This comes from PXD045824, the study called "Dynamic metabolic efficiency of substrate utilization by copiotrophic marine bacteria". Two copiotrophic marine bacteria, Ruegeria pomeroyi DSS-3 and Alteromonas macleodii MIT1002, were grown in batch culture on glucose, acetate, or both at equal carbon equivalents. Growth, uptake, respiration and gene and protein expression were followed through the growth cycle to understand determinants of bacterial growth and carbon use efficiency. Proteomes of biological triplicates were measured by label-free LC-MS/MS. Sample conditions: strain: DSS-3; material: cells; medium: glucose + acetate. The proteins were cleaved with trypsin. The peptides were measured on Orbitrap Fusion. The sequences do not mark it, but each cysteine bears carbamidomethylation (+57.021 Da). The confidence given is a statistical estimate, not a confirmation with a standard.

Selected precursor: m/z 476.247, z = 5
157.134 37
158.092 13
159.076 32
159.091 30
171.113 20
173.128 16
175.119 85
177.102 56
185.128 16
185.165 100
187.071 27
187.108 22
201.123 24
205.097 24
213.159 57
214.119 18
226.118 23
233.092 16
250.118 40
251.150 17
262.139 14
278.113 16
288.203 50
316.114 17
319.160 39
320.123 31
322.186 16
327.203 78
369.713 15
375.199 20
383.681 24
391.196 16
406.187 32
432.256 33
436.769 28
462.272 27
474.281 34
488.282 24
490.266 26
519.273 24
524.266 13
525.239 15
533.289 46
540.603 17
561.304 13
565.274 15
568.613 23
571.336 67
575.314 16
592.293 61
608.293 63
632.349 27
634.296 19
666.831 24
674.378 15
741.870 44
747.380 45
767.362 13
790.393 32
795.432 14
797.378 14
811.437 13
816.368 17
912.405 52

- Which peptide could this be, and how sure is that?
  IVNYLADEFKKEHGVDLSGDK
How sure: 0.99
Alternatives: -

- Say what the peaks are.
  185.165 = a2, 327.203 = b3, 592.293 = y16+++, 213.159 = b2, 319.160 = y3, 790.393 = y8, 406.187 = y4, 462.272 = a4, 490.266 = b4, 519.273 = y5, 568.613 = y15+++, 634.296 = y6, 316.114 = internal-ADE, 391.196 = internal-NYL, 674.378 = b6, 262.139 = y2

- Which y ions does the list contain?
  y2, y3, y4, y5, y6, y8, y15 and y16.

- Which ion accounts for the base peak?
  It is a2 at m/z 185.165: the first 2 residues (IV), charge 1+, minus CO.